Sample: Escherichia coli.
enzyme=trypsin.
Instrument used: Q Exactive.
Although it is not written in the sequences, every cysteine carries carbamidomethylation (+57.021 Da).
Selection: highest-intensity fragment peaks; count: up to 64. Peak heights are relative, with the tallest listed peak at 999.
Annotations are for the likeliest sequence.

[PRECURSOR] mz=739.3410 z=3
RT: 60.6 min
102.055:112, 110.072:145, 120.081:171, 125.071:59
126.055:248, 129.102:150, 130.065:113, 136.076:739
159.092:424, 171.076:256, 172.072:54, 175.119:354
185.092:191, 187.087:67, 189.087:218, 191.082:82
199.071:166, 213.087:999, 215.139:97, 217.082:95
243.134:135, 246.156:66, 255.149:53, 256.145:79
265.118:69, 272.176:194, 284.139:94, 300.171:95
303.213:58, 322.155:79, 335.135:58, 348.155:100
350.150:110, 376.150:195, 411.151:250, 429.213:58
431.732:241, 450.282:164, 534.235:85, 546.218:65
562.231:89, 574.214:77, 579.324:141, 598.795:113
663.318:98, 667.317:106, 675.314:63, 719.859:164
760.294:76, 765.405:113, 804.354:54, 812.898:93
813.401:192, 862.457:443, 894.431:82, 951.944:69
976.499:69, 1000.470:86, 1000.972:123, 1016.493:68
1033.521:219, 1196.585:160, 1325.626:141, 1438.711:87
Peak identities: [(213.087, "PD internal"), (136.076, "imm Y"), (862.457, "y6"), (159.092, "imm W"), (175.119, "y1"), (411.151, "b4-H2O"), (431.732, "y6(2+)"), (1033.521, "y8"), (189.087, "a2"), (376.150, "PDY internal"), (272.176, "WL-CO internal"), (185.092, "SP internal"), (120.081, "imm F"), (199.071, "b2-H2O"), (719.859, "y11(2+)"), (450.282, "y3"), (1196.585, "y9"), (579.324, "y4"), (1325.626, "y10"), (243.134, "LE internal"), (1000.972, "y15(2+) M+1"), (765.405, "y5"), (598.795, "y9(2+)"), (102.055, "a1"), (350.150, "YW internal"), (667.317, "y15(3+)"), (663.318, "y10(2+)"), (215.139, "LE-CO internal"), (217.082, "b2"), (300.171, "WL internal"), (284.139, "PW internal"), (812.898, "y12(2+)"), (562.231, "PDYW internal"), (1438.711, "y11"), (1000.470, "y15(2+)"), (894.431, "y13(2+)"), (256.145, "PW-CO internal"), (322.155, "YW-CO internal"), (574.214, "b5-H2O"), (760.294, "b6-H2O"), (951.944, "y14(2+)"), (976.499, "y7"), (1016.493, "y8-NH3"), (675.314, "PDYWL internal"), (335.135, "YGN internal"), (303.213, "y2"), (429.213, "WLE internal"), (172.072, "GN internal"), (804.354, "PDYWLE internal")]
Call: ESPDYWLEYGNPWEFKR
Confidence: high, 99%
Theoretical neutral mass: 2215.0011 Da | Intensity explained: 82% | Protein match: Glycogen phosphorylase (glgP, P0AC86) | Precursor neutral mass: 2215.001 Da | Residues whose order the peaks leave open: E1-S2